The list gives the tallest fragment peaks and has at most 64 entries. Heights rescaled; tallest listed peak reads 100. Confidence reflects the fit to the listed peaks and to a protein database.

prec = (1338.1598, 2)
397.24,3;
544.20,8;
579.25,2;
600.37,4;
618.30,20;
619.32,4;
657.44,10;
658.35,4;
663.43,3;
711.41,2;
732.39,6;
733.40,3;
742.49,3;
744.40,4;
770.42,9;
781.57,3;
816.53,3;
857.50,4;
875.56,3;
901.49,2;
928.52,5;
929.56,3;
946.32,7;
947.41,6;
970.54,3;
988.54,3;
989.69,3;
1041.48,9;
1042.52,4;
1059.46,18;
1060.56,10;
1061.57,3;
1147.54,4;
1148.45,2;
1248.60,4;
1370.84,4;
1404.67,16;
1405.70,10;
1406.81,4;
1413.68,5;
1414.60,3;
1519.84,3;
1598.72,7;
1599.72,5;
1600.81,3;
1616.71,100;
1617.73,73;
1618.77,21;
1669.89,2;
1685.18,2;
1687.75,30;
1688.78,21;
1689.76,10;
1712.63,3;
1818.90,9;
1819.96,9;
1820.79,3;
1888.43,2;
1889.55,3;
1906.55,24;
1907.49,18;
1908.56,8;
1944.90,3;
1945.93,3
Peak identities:
- 1616.71: y16
- 1617.73: y16 iso1
- 1687.75: y17
- 1688.78: y17 iso1
- 618.30: y6
- 1059.46: b10
- 1404.67: y14
- 1405.70: y14 iso1
- 657.44: b6
- 1818.90: y18
- 1819.96: y18 iso1
- 1041.48: b10-18
- 770.42: b7
- 1598.72: y16-18
- 732.39: y7
- 1370.84: b13
- 619.32: y6 iso1
- 1147.54: y11
- 857.50: b8
- 658.35: b6 iso1
- 600.37: y6-18
- 1248.60: y12
- 988.54: b9
- 397.24: b4
- 1519.84: y15
- 742.49: a7
- 970.54: b9-18
- 733.40: y7 iso1
- 1148.45: y11 iso1
- 1669.89: y17-18
Top candidate: LPGELFISMAPDVGTSTNLNPAMDGK (prob. 98%)
Modifications: none; Formula: C116H187N29O39S2; Calculated monoisotopic mass: 2674.2982 Da; Matched intensity: 67%; Backbone bonds with an ion: 13 of 25; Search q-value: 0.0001; Precursor neutral mass: 2674.305 Da

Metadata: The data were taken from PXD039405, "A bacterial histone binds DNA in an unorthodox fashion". Sample conditions: organism: Bdellovibrio bacteriovorus; material: cells; extract: sucrose gradient top fraction (soluble cytosolic proteins); method: LTQ Orbitrap Velos, CID, 120 min stepped gradient. Enzyme used for proteolysis: trypsin. Note that fragmentation was by CID. Expect fragment mass errors of up to 0.5 m/z.